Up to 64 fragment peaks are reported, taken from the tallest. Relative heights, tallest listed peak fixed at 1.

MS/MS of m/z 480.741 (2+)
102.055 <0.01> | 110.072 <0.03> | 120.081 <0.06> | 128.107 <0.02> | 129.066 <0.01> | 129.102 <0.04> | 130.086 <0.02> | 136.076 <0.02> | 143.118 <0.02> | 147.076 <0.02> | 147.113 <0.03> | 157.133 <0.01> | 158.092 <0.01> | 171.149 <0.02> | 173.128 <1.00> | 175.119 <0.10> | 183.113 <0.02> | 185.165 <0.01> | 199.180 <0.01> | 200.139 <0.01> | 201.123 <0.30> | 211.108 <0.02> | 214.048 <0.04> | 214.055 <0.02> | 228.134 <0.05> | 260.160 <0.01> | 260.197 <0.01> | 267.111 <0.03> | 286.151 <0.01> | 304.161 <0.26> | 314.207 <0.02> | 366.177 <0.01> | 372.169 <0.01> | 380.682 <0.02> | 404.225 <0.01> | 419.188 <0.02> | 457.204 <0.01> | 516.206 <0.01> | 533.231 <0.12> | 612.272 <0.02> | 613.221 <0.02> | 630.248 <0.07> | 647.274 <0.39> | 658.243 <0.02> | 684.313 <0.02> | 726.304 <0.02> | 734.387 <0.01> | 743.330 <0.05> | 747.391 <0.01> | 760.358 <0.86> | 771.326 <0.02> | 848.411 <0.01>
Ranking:
* SILNNDER 0.99
Modified residues: none | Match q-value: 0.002 | Protein match: Mini-chromosome maintenance complex-binding protein (MCMBP, Q9BTE3) | Position in protein: 269-276 | Protein's organism: Homo sapiens | Measured neutral mass: 959.467 Da
Labelled peaks: a2+ = 173.13; y6+ = 760.36; y5+ = 647.27; b2+ = 201.12; y2+ = 304.16; y4+ = 533.23; y1+ = 175.12; y5-NH3+ = 630.25; y6-NH3+ = 743.33; LN internal = 228.13; b2-H2O+ = 183.11; y6++ = 380.68; y3+ = 419.19; b3+ = 314.21; LN-CO internal = 200.14; y4-NH3+ = 516.21; y2-H2O+ = 286.15; LNND internal = 457.20; immonium E = 102.06; y6-NH3++ = 372.17; y1-NH3+ = 158.09

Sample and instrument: Taxon: Homo sapiens. Recorded for this sample: strain: U2OS; material: cell lysate pull-down (bound fraction); extract: nanotrap immunoprecipitation. Proteins were subjected to digestion with trypsin. The instrument used was Q Exactive HF. Peaks come from MaxQuant's processed lists, in which most multiply charged fragments are given as 1+.